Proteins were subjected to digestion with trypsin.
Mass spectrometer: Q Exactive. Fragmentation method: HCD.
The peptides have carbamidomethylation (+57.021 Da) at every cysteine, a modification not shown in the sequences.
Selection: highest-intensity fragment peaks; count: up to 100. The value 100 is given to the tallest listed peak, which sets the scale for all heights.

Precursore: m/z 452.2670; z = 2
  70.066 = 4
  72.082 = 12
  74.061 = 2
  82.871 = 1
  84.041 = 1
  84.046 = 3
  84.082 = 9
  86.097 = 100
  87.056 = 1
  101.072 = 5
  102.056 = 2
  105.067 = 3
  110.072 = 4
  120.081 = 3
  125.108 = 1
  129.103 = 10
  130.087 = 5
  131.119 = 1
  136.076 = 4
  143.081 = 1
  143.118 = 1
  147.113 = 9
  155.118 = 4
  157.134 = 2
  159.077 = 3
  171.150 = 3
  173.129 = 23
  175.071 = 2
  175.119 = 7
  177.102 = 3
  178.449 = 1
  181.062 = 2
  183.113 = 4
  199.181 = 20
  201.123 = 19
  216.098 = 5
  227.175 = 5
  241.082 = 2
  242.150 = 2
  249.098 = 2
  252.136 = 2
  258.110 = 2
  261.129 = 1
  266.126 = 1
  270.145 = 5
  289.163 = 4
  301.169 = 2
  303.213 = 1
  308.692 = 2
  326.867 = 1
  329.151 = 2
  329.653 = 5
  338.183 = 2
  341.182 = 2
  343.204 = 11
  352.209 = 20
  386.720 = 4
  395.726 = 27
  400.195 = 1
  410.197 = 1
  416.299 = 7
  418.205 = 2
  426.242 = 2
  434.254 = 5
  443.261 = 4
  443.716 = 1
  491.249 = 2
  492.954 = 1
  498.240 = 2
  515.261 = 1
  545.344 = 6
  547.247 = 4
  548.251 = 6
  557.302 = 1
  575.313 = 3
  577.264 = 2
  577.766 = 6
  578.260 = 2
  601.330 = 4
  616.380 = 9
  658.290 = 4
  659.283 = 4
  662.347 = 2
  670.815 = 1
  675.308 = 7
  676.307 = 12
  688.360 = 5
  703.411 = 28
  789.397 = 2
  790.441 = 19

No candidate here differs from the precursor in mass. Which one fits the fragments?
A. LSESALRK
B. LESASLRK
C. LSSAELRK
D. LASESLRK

The answer is C, LSSAELRK.

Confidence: 99%
Peaks accounted for:
y(1) 147.113
y(2) 303.213
y(3) 416.299
y(4) 545.344
y(5) 616.380
y(5)++ 308.692
y(6) 703.411
y(6)++ 352.209
y(7) 790.441
y(7)++ 395.726
b(2) 201.123
y(1)-H2O 129.103
y(1)-NH3 130.087
y(6)-H2O++ 343.204
y(7)-H2O++ 386.720
b(2)-H2O 183.113
b(3)-H2O 270.145
b(4)-H2O 341.182
a(2) 173.129
parent-H2O++ 443.261
internal SA 159.077
internal SS 175.071
E-H2O immonium 84.046
K-NH3 immonium 84.082
L/I immonium 86.097
E immonium 102.056